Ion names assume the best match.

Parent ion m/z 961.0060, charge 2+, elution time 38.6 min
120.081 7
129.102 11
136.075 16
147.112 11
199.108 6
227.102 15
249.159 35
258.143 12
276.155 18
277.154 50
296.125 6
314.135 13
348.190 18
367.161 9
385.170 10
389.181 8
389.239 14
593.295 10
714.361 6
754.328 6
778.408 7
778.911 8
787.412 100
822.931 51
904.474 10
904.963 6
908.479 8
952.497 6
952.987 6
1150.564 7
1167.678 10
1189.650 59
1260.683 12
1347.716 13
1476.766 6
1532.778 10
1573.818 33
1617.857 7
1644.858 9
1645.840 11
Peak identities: nothing assigned
Assignment: not identified

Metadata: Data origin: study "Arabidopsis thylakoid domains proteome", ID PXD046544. Sample from Arabidopsis thaliana. The sample: strain: Col-0; genotype: wild type; material: thylakoid stroma lamellae fraction. The peptides come from proteins digested with trypsin. Fragmentation was carried out by HCD, with Q Exactive as the instrument.